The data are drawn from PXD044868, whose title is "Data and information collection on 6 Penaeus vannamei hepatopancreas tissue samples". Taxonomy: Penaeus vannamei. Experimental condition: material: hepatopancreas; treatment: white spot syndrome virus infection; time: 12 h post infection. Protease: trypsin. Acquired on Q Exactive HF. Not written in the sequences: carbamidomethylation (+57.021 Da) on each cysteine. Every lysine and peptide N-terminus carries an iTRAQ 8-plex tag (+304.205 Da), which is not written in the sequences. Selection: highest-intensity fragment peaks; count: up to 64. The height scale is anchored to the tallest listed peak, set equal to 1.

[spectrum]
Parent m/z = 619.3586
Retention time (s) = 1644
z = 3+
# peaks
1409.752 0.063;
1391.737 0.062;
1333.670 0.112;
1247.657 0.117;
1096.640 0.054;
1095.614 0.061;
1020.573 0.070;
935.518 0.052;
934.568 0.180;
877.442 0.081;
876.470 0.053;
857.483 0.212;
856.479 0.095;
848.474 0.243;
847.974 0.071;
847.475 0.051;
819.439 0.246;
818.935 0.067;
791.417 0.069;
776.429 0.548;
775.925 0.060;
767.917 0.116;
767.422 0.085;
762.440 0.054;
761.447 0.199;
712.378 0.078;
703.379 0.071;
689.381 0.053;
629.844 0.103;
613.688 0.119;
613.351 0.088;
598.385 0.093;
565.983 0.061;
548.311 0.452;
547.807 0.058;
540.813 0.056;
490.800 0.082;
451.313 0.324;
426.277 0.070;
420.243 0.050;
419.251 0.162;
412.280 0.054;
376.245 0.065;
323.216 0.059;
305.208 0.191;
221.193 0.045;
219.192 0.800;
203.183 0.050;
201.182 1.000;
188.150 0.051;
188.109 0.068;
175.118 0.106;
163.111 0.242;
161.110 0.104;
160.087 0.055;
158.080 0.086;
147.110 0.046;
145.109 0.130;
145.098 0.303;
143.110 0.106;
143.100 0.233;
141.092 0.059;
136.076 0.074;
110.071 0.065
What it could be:
* NKEDYFK: 99%
Elemental formula: C64[13C]21H134N19[15N]3O23 | Monoisotopic mass: 1855.0608 Da | Intensity explained: 24% | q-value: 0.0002 | Protein: Pacifastin heavy chain (C7M84_006786, A0A423TE04) | Protein's organism: Penaeus vannamei
Fragment ions: b4++ at 548.311 | y1 at 451.313 | y3 at 761.447 | whole tag at 305.208 | b1 at 419.251 | precursor-NH3+++ at 613.688 | b5++ at 629.844 | y2 at 598.385 | precursor-H2O+++ at 613.351 | b3++ at 490.800 | immonium Y at 136.076 | b6++ at 703.379 | b2++ at 426.277 | b4 at 1095.614 | y4 at 876.470